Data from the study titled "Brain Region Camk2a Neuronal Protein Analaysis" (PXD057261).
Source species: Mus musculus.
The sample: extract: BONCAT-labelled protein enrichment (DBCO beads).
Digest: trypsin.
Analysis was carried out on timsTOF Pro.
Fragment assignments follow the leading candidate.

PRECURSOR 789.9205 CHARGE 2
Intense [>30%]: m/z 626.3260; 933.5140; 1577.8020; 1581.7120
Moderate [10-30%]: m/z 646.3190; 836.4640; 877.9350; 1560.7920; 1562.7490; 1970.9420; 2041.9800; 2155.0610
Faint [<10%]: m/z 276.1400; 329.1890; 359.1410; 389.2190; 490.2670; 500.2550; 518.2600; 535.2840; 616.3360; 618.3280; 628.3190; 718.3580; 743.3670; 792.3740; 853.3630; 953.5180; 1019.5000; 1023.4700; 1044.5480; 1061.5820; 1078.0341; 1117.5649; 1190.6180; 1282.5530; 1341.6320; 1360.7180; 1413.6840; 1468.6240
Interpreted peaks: 329.1890 = y3, 389.2190 = b4, 490.2670 = a5, 500.2550 = b5-18, 518.2600 = b5, 618.3280 = a6, 626.3260 = y6, 646.3190 = b6, 743.3670 = b7, 836.4640 = y8, 933.5140 = y9, 953.5180 = b9, 1044.5480 = y10-17, 1061.5820 = y10, 1190.6180 = y11, 1360.7180 = y13
Peptide candidates:
* AFGLEQPPLPEAPGR, probability 99%
Precursor error: +4.0 ppm | Share of listed intensity explained: 43% | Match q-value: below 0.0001 | From protein: NMDA receptor synaptonuclear signaling and neuronal migration factor (Nsmf, Q99NF2) | Location: 183-197 | Neutral mass: 1577.826 Da | Residues whose order the peaks leave open: A1-F2, G3-L4, P8-L9, P10-A12, P13-R15